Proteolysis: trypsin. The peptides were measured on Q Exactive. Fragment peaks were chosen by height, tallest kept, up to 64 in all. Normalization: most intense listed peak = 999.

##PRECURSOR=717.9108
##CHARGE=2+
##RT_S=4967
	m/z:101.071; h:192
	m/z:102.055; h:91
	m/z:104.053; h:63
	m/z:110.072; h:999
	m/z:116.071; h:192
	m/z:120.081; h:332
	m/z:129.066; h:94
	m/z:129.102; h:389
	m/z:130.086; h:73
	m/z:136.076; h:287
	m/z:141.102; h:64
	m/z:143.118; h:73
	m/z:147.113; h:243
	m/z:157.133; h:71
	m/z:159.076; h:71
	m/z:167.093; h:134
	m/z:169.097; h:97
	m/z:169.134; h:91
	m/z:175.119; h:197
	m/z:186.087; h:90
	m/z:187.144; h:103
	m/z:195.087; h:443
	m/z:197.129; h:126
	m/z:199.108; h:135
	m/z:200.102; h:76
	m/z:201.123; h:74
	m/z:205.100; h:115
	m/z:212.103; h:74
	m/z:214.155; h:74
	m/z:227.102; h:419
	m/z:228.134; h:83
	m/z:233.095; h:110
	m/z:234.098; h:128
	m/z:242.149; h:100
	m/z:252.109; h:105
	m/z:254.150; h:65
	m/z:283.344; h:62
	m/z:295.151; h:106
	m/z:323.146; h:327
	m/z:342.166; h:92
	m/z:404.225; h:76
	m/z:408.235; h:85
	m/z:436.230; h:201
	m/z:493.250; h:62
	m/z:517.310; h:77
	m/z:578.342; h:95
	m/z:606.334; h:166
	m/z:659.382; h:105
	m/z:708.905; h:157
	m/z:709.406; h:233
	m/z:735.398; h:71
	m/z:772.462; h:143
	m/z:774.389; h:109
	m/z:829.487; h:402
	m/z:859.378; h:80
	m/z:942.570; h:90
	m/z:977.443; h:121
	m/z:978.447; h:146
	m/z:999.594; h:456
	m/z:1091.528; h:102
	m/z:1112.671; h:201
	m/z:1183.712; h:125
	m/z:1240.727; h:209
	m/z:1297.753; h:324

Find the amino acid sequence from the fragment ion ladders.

Precursor at m/z 717.9108 and 2+, hence neutral mass 1433.807 Da.

For the y series, read from the C-terminus and start from water plus a proton (19.018):
y1 175.119: +156.101 = R
y? 404.225: +229.106 = a mass that would fit Q + T
y? 517.310: +113.085 = L/I
y? 659.382: +142.072 = tentatively A + A
y? 772.462: +113.080 = L/I
y? 829.487: +57.025 = G
y? 942.570: +113.083 = L/I
y? 999.594: +57.024 = G
y? 1112.671: +113.077 = L/I
y? 1183.712: +71.041 = A
y? 1240.727: +57.015 = G
y? 1297.753: +57.026 = G
From the last y ion to the intact peptide (MH+): 137.06 = H

b ladder, read from the N-terminal end, beginning with a proton (1.007):
b2 195.087: +194.080 = a mass that would fit G + H
b3 252.109: +57.022 = G
b4 323.146: +71.037 = A
b5 436.230: +113.084 = L/I
b6 493.250: +57.020 = G
b7 606.334: +113.084 = L/I

So far the sequence reads HGGALGLGL[gap 142.072]L[gap 229.106]R, with masses in place of the unread parts. L is written for L/I.

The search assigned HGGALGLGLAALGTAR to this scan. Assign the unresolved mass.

- AA: calculated 142.074, observed 142.072
- GTA: calculated 229.106, observed 229.106
Calculated mass 1433.810 Da; observed 1433.807 Da.

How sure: 0.99
Fragment annotation: 175.119 [y1], 404.225 [y4], 517.310 [y5], 659.382 [y7], 772.462 [y8], 829.487 [y9], 942.570 [y10], 999.594 [y11], 1112.671 [y12], 1183.712 [y13], 1240.727 [y14], 1297.753 [y15], 195.087 [b2], 252.109 [b3], 323.146 [b4], 436.230 [b5], 493.250 [b6], 606.334 [b7], 234.098 [b3-H2O], 167.093 [a2], 295.151 [a4], 408.235 [a5], 578.342 [a7], 708.905 [prec-H2O^2+], 101.071 [int GA-CO], 129.066 [int GA], 159.076 [int GT], 186.087 [int GGA], 228.134 [int GLG], 242.149 [int GAL], 110.072 [immonium H], 709.406 [prec-H2O^2+ isotope]